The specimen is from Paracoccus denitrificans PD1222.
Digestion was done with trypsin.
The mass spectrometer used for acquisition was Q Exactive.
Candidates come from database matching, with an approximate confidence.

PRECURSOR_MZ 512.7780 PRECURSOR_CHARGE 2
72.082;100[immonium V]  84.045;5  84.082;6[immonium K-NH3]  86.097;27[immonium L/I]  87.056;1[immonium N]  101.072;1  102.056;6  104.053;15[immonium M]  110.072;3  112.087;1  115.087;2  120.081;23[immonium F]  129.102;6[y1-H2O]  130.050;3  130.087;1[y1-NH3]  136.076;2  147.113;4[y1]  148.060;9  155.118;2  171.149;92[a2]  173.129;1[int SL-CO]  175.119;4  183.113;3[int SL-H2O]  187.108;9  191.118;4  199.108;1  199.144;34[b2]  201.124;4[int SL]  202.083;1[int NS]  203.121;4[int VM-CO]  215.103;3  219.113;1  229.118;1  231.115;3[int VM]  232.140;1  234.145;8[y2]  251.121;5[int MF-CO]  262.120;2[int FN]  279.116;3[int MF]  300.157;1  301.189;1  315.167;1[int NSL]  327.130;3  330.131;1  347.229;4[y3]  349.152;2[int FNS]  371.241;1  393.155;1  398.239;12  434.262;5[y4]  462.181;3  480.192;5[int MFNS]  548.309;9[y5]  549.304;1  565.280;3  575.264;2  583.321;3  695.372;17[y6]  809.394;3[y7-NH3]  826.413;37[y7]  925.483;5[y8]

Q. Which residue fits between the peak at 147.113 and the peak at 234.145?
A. It works out to 87.032, which fits serine (S) (residue mass 87.032).

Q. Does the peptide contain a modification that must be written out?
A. Modifications to report: none.

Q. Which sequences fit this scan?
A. VVMFNSLSK
How sure: 99%
Also possible: none in contention

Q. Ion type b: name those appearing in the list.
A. b2.

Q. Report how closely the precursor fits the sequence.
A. The deviation from the calculated m/z of 512.7784 is -0.8 ppm.